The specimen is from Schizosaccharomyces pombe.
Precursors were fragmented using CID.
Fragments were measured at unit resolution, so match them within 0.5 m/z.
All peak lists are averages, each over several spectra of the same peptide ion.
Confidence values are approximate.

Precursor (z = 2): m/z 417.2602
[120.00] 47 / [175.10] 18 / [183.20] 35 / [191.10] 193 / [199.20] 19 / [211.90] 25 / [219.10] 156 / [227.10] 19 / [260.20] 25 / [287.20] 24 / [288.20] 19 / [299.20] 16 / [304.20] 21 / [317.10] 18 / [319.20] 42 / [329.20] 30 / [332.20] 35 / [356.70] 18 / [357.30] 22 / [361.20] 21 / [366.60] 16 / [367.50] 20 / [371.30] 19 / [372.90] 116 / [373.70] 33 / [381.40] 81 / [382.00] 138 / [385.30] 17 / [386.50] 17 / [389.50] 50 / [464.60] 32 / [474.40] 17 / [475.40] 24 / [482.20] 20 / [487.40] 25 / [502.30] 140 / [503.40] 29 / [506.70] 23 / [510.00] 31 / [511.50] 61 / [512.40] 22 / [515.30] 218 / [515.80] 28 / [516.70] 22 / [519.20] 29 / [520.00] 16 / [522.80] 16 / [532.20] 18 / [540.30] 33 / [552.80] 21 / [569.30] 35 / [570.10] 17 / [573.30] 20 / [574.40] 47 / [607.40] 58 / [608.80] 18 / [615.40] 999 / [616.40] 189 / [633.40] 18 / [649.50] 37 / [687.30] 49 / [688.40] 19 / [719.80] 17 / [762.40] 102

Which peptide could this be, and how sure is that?
- AFIELIK (firm)

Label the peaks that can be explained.
120.00 [imm F], 191.10 [a2], 219.10 [b2], 260.20 [y2], 304.20 [a3], 332.20 [b3], 372.90 [y6-H2O++], 382.00 [y6++], 502.30 [y4], 503.40 [y4 isotope], 574.40 [b5], 615.40 [y5], 616.40 [y5 isotope], 687.30 [b6], 688.40 [b6 isotope], 762.40 [y6]

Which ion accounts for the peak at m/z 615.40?
Assignment for m/z 615.40: y5, i.e. the last 5 residues (IELIK), charge 1+.

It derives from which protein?
ADP-ribosylation factor guanine nucleotide-exchange factor sec71 (sec71, Q9UT02), residues 1491 to 1497.

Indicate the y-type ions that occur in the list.
y2, y4, y5 and y6.

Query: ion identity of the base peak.
The ion at m/z 615.40 is y5, corresponding to the last 5 residues (IELIK), charge 1+.